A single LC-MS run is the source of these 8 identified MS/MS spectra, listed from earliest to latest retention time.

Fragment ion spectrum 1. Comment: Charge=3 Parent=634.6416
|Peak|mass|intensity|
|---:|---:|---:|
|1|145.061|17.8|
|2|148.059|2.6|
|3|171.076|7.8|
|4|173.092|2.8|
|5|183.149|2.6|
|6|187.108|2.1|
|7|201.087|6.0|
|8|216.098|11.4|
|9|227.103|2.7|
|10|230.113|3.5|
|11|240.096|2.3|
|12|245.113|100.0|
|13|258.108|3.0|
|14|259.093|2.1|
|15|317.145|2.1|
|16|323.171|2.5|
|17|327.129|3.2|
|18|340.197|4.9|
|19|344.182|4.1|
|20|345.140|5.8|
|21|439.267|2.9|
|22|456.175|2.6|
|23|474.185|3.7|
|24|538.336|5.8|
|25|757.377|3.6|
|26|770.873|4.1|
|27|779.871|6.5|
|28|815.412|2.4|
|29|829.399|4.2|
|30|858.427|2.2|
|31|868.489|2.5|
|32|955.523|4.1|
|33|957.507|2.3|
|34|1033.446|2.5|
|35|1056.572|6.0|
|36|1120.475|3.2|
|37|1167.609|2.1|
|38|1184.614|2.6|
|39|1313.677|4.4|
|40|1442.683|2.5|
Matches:
1) SGAEEQTSKDSPNKVVPE 99%
Observed mass: 1900.903 Da
Peaks accounted for:
b(2): 145.061
y(1): 148.059
AE-CO internal: 173.092
AE internal: 201.087
b(3): 216.098
y(2)-H2O: 227.103
QT internal: 230.113
EQ-H2O internal: 240.096
y(2): 245.113
EQ internal: 258.108
EE internal: 259.093
a(4): 317.145
b(4)-H2O: 327.129
PNK internal: 340.197
y(3): 344.182
b(4): 345.140
PNKV internal: 439.267
b(5)-H2O: 456.175
b(5): 474.185
PNKVV internal: 538.336
b(15)-H2O^2: 770.873
b(15)^2: 779.871
b(16)^2: 829.399
b(10): 1033.446
b(11): 1120.475

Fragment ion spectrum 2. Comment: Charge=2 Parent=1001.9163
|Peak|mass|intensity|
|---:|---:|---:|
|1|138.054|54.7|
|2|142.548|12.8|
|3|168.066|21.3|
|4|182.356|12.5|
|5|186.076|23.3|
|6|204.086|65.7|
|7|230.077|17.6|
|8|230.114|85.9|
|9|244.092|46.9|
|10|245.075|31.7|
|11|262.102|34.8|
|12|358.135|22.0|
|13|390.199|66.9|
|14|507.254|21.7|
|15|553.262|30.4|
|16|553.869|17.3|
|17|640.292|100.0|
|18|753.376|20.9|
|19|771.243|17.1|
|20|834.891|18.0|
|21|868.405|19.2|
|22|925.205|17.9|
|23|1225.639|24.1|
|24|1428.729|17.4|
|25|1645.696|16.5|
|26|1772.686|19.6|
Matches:
1) NDQDNNSSM[Oxidation]IDISYKQD 99%
Observed mass: 2001.818 Da
Peaks accounted for:
b(2): 230.077
y(2)-H2O: 244.092
y(2)-NH3: 245.075
y(2): 262.102
b(3): 358.135
y(3): 390.199
SYKQ internal: 507.254
y(4): 553.262
y(5): 640.292
y(6): 753.376
y(7): 868.405
y(14): 1645.696

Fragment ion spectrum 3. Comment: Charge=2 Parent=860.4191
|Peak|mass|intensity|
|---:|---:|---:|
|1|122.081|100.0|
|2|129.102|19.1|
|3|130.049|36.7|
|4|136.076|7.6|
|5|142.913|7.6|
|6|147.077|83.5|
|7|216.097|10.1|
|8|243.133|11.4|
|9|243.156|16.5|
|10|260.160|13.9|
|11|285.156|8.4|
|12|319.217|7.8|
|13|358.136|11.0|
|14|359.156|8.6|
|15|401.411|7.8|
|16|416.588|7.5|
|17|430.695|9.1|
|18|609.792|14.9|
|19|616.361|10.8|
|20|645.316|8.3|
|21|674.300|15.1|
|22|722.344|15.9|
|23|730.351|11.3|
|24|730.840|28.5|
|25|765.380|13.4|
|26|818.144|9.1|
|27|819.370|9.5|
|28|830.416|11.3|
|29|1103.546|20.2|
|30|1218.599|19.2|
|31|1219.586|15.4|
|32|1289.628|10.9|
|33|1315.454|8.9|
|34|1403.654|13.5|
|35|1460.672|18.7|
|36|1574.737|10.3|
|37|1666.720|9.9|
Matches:
1) LPGRENYSSVDANGIQ 90%
Observed mass: 1718.824 Da
Peaks accounted for:
y(1)-NH3: 130.049
imm Y: 136.076
y(1): 147.077
y(2)-NH3: 243.133
y(2): 260.160
NGI internal: 285.156
DANG internal: 358.136
b(11)^2: 609.792
b(12)^2: 645.316
b(14)^2: 730.840
b(7): 830.416
b(10): 1103.546
b(11): 1218.599
b(12): 1289.628
b(13): 1403.654
b(14): 1460.672

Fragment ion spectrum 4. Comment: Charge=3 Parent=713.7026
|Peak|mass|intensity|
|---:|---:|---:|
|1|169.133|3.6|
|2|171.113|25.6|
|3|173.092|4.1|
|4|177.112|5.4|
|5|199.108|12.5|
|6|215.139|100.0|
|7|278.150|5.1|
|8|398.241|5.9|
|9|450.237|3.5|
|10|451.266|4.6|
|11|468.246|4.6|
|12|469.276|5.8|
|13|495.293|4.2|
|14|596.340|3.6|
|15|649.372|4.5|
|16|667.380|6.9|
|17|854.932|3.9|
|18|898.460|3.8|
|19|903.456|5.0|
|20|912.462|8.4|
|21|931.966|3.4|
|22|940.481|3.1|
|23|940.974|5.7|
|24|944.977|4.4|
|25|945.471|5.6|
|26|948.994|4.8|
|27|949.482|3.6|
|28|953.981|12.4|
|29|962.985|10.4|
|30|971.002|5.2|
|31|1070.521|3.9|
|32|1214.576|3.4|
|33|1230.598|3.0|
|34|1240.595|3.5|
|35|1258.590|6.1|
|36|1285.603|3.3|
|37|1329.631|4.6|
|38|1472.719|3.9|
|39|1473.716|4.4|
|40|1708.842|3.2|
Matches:
1) TPPTAKAPTTVEDRVGDSTPV 90%
Observed mass: 2138.086 Da
Peaks accounted for:
a(2): 171.113
TA internal: 173.092
b(2): 199.108
y(2): 215.139
b(3)-H2O: 278.150
PTAK internal: 398.241
b(5)-H2O: 450.237
b(5): 468.246
PTAKA internal: 469.276
PPTAK internal: 495.293
b(6): 596.340
b(7)-H2O: 649.372
b(7): 667.380
b(18)-H2O^2: 903.456
b(18)^2: 912.462
y(9): 945.471
b(19)-H2O^2: 953.981
b(19)^2: 962.985
y(19)^2: 971.002
y(14): 1472.719
y(14) iso1: 1473.716

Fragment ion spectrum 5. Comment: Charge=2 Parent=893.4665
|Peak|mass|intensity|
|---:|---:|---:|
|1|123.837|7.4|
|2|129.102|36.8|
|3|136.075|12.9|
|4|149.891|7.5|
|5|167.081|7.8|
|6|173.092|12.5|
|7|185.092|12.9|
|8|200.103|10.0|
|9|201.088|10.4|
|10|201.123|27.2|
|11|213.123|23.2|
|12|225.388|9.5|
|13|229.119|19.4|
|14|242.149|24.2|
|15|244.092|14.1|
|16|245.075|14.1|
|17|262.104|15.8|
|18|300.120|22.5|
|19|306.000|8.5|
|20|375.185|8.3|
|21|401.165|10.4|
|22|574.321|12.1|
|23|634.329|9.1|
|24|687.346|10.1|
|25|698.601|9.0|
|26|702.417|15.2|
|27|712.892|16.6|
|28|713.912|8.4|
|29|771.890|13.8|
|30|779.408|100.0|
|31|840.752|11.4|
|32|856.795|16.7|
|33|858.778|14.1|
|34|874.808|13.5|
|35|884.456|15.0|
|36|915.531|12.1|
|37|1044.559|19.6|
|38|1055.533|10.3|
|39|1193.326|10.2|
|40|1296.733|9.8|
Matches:
1) VEPSDTIENVKAKIQD 90%
Observed mass: 1784.918 Da
Peaks accounted for:
PS-H2O internal: 167.081
PS internal: 185.092
a(2): 201.123
b(2): 229.119
IQ internal: 242.149
y(2)-H2O: 244.092
y(2)-NH3: 245.075
y(2): 262.104
PSD internal: 300.120
y(3): 375.185
PSDT internal: 401.165
y(5): 574.321
y(6): 702.417
y(14)^2: 779.408
p-H2O^2: 884.456
y(8): 915.531
y(9): 1044.559

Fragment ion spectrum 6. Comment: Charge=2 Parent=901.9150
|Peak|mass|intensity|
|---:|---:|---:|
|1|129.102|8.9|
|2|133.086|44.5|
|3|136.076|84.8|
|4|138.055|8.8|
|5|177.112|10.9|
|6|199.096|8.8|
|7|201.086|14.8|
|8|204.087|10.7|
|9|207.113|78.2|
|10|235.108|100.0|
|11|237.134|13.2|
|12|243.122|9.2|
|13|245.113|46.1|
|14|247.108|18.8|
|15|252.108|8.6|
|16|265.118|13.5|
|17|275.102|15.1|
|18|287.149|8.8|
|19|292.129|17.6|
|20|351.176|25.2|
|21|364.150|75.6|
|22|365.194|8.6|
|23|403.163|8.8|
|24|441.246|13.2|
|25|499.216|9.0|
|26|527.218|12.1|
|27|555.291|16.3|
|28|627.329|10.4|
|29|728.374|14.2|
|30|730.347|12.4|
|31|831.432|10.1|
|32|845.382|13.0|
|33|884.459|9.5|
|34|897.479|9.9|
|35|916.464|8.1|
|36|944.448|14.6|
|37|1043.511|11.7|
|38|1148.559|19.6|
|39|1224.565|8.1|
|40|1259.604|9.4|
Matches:
1) YAEYQDTTYINHVVS 99%
Observed mass: 1801.815 Da
Peaks accounted for:
imm Y: 136.076
AE internal: 201.086
a(2): 207.113
b(2): 235.108
HV internal: 237.134
TY-H2O internal: 247.108
NH internal: 252.108
TY internal: 265.118
YQ internal: 292.129
NHV internal: 351.176
b(3): 364.150
INH internal: 365.194
y(4): 441.246
a(4): 499.216
b(4): 527.218
y(5): 555.291
y(7): 831.432
y(10): 1148.559

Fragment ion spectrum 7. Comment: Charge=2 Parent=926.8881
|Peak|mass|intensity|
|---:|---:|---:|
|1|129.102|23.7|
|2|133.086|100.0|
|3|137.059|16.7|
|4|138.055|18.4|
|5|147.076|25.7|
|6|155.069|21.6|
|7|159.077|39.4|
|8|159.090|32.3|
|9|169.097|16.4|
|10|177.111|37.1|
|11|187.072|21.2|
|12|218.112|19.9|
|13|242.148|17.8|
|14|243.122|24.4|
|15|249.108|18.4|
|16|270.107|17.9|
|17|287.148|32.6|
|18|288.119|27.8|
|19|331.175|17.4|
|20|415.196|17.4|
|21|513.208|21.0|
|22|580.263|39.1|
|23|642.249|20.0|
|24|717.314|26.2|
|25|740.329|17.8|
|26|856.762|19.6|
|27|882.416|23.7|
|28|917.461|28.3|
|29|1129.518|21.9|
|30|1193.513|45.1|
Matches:
1) TGEGWETVEM[Oxidation]HPAYTE 90%
Observed mass: 1851.762 Da
Peaks accounted for:
b(2): 159.077
imm W: 159.090
y(2): 249.108
b(3)-H2O: 270.107
b(3): 288.119
b(5)-H2O: 513.208
y(5): 580.263
b(6)-H2O: 642.249
y(10)-CH4SO: 1129.518
y(10): 1193.513

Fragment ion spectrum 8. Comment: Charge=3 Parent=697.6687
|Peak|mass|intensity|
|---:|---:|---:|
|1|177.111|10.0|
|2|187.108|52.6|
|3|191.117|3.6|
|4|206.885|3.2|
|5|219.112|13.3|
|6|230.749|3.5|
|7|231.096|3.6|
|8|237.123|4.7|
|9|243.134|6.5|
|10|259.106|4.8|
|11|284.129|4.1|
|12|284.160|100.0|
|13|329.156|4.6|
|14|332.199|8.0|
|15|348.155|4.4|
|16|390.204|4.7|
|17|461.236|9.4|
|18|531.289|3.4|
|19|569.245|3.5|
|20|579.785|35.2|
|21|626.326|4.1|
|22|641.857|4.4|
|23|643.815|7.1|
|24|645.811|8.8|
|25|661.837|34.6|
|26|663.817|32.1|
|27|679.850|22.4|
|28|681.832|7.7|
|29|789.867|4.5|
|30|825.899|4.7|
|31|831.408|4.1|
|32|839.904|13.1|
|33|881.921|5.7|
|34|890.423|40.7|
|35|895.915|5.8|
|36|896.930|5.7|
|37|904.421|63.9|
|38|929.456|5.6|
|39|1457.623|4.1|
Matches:
1) GRDLNRSFPDQFSTGEPPA 90%
Observed mass: 2089.984 Da
Peaks accounted for:
y(2): 187.108
y(3): 284.160
b(3): 329.156
b(10)^2: 579.785
b(11)^2: 643.815
b(15)^2: 839.904
y(16)^2: 881.921
b(16)-NH3^2: 895.915
b(16)^2: 904.421
b(8)-NH3: 929.456

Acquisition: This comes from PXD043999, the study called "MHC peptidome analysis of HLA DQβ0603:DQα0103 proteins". Material from Homo sapiens was analysed. HLA class II DQB1*06:03:DQA1*01:03 proteins were purified from two EBV-transformed B cell lines and their bound peptides were identified by LC-MS/MS. The question is which HLA class I derived peptides are presented, in a line strongly reactive to a patient serum versus a weakly reactive one. Sample conditions: material: EBV-transformed B cell line, HLA-DQ peptidome. No digest: the peptides were measured without adding a protease. Tandem mass spectra were obtained on Q Exactive by means of HCD fragmentation.